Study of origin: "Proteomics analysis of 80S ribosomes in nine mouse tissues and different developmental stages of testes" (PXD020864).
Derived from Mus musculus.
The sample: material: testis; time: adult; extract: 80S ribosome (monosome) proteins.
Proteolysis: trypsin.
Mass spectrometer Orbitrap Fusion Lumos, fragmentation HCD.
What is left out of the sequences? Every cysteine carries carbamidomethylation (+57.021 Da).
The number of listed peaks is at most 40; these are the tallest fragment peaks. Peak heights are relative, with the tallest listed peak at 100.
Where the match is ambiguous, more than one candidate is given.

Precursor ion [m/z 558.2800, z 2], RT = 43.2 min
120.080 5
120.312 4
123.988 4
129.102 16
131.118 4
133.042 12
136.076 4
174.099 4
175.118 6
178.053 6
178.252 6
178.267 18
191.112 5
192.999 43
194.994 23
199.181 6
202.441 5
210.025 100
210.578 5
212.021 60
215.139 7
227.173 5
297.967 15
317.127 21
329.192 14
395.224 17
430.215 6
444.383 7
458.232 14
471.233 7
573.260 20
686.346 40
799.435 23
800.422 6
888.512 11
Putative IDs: {"GVCLLDEPGR": "confident, 99%"}
Modified residues: only the fixed ones; Elemental formula: C46H78N14O16S; Theoretical neutral mass: 1114.5441 Da; Precursor mass error: +1.2 ppm; Share of listed intensity explained: 32%; Bonds covered: 6 of 9; Source protein: Disintegrin and metalloproteinase domain-containing protein 1b (Adam1b, Q8R534); Protein positions: 390-399; Species: Mus musculus; Order not shown by the fragments: G1-C3, P8-G9
Marked peaks:
- a2, 129.102
- immonium C(cam), 133.042
- y1, 175.118
- b3, 317.127
- y3, 329.192
- b4, 430.215
- y4, 458.232
- y8-H2O++, 471.233
- y5, 573.260
- y6, 686.346
- y7, 799.435